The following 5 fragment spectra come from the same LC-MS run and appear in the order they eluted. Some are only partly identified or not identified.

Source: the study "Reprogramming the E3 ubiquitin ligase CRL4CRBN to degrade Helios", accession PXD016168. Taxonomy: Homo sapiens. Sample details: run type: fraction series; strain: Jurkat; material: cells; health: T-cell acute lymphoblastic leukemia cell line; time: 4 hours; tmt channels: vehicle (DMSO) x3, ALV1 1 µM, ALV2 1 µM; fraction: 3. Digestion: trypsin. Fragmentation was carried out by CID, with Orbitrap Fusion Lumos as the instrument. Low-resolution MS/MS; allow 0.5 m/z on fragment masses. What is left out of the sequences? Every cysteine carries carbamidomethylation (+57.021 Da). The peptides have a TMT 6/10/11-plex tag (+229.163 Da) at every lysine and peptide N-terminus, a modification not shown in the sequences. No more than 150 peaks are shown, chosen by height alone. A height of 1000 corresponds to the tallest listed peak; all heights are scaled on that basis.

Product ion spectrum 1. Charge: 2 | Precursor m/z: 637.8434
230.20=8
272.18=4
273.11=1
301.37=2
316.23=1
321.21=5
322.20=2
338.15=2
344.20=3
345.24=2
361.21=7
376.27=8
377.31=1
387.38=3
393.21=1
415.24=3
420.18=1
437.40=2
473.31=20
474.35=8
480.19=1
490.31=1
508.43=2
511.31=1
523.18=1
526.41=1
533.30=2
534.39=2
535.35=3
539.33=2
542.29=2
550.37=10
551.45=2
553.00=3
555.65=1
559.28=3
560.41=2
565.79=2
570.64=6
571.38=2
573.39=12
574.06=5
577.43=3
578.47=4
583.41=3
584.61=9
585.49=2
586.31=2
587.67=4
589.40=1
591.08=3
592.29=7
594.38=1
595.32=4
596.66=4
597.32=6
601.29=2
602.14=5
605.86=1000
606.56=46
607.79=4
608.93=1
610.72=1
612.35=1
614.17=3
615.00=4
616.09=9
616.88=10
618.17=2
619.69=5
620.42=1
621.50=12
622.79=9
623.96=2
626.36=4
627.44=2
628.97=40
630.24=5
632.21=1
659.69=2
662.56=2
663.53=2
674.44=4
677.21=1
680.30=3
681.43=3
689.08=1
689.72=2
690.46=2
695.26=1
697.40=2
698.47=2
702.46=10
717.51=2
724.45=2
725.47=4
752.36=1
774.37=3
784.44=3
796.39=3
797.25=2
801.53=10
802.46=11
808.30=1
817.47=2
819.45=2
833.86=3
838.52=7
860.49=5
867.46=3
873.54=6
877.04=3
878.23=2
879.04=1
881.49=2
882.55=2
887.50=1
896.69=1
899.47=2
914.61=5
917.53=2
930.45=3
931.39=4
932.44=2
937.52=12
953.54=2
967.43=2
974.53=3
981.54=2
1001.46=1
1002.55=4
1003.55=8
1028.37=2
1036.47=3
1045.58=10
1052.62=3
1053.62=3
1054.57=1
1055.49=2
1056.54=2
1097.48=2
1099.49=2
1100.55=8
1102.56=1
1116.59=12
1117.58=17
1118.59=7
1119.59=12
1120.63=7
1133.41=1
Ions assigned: 628.97 prec-18^2
Likeliest peptide: NAYM[Oxidation]LVYR, 0.60; or another sequence or form, 0.40

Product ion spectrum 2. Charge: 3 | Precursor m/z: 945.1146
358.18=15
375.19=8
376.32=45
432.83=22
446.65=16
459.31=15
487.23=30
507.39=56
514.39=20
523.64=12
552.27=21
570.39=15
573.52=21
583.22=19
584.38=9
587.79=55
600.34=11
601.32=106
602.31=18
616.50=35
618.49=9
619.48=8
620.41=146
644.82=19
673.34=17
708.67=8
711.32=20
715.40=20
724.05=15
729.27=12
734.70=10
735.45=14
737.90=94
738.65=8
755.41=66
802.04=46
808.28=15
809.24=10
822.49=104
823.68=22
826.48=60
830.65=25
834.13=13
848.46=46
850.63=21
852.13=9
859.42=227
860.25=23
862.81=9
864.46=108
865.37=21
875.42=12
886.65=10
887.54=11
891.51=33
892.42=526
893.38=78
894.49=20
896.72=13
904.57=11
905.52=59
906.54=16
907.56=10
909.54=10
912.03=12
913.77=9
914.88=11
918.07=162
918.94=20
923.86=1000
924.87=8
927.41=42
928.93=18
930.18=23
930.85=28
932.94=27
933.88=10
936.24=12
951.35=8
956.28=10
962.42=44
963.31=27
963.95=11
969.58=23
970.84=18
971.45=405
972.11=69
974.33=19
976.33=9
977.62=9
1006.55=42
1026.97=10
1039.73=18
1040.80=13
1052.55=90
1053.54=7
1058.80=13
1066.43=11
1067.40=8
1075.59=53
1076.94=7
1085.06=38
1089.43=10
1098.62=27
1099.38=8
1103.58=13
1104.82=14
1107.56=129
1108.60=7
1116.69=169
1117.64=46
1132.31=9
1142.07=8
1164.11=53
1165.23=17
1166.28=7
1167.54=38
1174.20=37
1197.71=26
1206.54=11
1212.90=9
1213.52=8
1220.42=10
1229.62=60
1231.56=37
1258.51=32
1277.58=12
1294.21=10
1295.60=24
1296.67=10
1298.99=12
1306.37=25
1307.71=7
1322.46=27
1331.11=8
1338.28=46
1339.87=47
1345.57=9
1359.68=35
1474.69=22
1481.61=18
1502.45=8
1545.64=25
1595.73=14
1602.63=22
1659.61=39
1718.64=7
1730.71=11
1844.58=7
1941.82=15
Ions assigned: 376.32 y1 | 507.39 y2 | 620.41 y3 | 822.49 y5 | 969.58 y6 | 1116.69 y7 | 1359.68 y9 | 1545.64 y11 | 830.65 y13^2 | 971.45 y17^2 | 1174.20 y21^2 | 487.23 b2 | 601.32 b3 | 755.41 b5 | 892.42 b6 | 552.27 b9^2 | 587.79 b10^2 | 1474.69 b14 | 737.90 b14^2 | 859.42 b16^2 | 932.94 b17^2 | 1006.55 b18^2 | 1107.56 b20^2 | 1164.11 b21^2 | 962.42 y17-18^2 | 923.86 b17-18^2 | 864.46 a6 | 1075.59 a9 | 602.31 b3 13C | 823.68 y5 13C | 893.38 b6 13C | 1117.64 y7 13C
Likeliest peptide: QENPGHPGGAGGGEQDFM[Oxidation]SDLMK, 0.99
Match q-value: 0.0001; Stretches of unproven order: Q1-E2, P4-G5, P7-G9, G13-E14, Q15-D16, S19-D20

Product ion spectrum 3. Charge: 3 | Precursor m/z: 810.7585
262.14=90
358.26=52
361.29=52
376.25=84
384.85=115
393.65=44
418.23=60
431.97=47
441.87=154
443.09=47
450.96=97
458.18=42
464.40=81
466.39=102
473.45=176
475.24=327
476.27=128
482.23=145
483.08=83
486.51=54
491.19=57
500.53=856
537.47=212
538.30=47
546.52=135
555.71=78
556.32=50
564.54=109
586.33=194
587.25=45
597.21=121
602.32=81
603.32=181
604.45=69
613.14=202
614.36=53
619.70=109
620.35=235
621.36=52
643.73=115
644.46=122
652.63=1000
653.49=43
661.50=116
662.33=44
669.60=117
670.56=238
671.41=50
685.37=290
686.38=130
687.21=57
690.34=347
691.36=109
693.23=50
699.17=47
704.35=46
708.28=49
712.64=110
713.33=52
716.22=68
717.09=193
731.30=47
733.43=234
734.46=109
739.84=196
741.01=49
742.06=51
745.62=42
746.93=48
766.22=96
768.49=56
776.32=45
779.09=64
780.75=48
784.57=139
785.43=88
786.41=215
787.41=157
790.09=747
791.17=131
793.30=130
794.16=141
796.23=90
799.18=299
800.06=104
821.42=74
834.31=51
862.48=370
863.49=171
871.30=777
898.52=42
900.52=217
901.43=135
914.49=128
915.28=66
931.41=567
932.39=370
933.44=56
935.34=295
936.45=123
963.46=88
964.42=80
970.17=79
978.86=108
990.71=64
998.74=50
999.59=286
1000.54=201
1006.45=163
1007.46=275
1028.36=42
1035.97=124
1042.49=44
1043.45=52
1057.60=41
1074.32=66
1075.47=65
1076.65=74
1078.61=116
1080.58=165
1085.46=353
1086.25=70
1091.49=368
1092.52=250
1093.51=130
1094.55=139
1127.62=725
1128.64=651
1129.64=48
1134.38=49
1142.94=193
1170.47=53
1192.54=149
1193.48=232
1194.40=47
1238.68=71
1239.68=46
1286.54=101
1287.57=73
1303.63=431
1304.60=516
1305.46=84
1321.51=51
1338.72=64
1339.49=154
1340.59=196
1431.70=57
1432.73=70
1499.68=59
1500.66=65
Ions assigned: 262.14 y2 | 361.29 y3 | 418.23 y4 | 475.24 y5 | 603.32 y6 | 690.34 y7 | 821.42 y8 | 935.34 y9 | 1006.45 y10 | 1303.63 y13 | 652.63 y13^2 | 1431.70 y14 | 766.22 y15^2 | 1043.45 y20^2 | 586.33 b3 | 685.37 b4 | 786.41 b5 | 900.52 b6 | 999.59 b7 | 1127.62 b8 | 669.60 b10^2 | 871.30 b14^2 | 1007.46 b17^2 | 1035.97 b18^2 | 1085.46 b19^2 | 768.49 b5-18 | 476.27 y5 13C | 587.25 b3 13C | 604.45 y6 13C | 686.38 b4 13C | 691.36 y7 13C | 901.43 b6 13C | 936.45 y9 13C | 1000.54 b7 13C
Likeliest peptide: DLQVTNVQPLSANMSQGGVSR, 0.99
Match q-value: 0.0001; Stretches of unproven order: L2-Q3, P9-L10, S20-R21

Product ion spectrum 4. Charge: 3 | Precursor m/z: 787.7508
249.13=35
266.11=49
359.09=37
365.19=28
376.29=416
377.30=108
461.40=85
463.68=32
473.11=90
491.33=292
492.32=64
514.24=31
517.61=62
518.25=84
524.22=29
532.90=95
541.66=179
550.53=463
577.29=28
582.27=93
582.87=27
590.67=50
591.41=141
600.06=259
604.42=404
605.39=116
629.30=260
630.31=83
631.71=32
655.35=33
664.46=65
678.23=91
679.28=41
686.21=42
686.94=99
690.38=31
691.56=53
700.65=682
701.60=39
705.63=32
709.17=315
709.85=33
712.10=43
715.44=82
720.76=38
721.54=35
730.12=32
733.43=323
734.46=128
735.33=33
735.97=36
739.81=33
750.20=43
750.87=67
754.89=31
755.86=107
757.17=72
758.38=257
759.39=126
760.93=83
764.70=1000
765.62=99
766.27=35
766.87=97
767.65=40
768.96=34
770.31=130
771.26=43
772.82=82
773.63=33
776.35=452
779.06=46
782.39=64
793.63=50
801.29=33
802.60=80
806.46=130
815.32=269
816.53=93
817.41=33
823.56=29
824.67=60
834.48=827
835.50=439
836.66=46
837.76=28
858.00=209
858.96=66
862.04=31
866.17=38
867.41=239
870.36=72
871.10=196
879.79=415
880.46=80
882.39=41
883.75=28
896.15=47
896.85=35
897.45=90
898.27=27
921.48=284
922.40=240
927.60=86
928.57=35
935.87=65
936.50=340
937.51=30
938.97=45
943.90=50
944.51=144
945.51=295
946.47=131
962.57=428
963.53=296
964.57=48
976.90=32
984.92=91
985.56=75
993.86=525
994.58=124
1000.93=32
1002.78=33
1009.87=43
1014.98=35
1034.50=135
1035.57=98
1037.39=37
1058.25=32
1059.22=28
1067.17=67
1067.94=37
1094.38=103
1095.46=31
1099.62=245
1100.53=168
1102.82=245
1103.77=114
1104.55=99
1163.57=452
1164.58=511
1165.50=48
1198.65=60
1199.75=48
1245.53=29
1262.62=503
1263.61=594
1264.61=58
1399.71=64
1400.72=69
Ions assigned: 376.29 y1 | 491.33 y2 | 604.42 y3 | 733.43 y4 | 834.48 y5 | 962.57 y6 | 1099.62 y7 | 550.53 y7^2 | 1198.65 y8 | 600.06 y8^2 | 664.46 y9^2 | 867.41 y12^2 | 514.24 b3 | 629.30 b4 | 758.38 b5 | 921.48 b6 | 1034.50 b7 | 1163.57 b8 | 582.27 b8^2 | 1262.62 b9 | 1399.71 b10 | 700.65 b10^2 | 764.70 b11^2 | 879.79 b13^2 | 993.86 b15^2 | 715.44 y4-18 | 944.51 y6-18 | 945.51 y6-17 | 858.00 y12-18^2 | 377.30 y1 13C | 492.32 y2 13C | 605.39 y3 13C | 630.31 b4 13C | 734.46 y4 13C | 759.39 b5 13C | 835.50 y5 13C | 946.47 y6-17 13C | 963.53 y6 13C | 1035.57 b7 13C | 1100.53 y7 13C | 1199.75 y8 13C | 1400.72 b10 13C
Likeliest peptide: NGLDEYLEVHQTELDK, 0.99
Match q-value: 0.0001; Stretches of unproven order: N1-L3

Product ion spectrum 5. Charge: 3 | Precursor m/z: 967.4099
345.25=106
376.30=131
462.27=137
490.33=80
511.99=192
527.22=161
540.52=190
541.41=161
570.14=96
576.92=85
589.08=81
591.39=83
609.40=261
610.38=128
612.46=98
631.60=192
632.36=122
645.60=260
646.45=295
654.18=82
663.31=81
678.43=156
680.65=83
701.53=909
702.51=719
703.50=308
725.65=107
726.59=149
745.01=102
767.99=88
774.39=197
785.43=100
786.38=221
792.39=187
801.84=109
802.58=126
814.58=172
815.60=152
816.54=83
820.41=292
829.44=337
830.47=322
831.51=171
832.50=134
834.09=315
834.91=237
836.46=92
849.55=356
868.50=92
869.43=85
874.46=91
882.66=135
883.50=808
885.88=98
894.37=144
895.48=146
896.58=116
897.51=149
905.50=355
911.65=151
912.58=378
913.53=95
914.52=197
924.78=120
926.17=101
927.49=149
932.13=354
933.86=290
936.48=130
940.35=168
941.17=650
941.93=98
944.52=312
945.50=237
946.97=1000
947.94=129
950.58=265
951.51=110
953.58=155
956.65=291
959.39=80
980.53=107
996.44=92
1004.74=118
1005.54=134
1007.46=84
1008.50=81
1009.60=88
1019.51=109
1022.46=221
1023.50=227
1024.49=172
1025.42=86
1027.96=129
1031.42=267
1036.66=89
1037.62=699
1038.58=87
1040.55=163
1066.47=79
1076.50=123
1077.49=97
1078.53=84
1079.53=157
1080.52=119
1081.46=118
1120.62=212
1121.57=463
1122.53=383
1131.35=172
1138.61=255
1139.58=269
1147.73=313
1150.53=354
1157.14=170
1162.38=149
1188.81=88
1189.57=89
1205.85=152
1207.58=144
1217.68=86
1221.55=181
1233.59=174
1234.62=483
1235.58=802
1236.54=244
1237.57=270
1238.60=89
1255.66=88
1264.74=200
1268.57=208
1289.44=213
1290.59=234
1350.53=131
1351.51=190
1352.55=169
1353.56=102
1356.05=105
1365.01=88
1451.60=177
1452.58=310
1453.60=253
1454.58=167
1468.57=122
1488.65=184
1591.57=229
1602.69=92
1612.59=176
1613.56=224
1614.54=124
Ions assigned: 462.27 y4 | 609.40 y5 | 829.44 y7 | 944.52 y8 | 1235.58 y10 | 1350.53 y11 | 1451.60 y12 | 726.59 y12^2 | 911.65 y15^2 | 527.22 b2 | 894.37 b5 | 1022.46 b6 | 511.99 b6^2 | 1079.53 b7 | 540.52 b7^2 | 645.60 b9^2 | 1036.66 b15^2 | 646.45 a3 | 610.38 y5 13C | 945.50 y8 13C | 1080.52 b7 13C | 1236.54 y10 13C
Likeliest peptide: CHM[Oxidation]GYQGPLCTDCMDGYFSSLR, 0.90
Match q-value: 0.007; Stretches of unproven order: C1-H2, M3-Y5, P8-L9, C13-M14, G16-Y17, S19-R22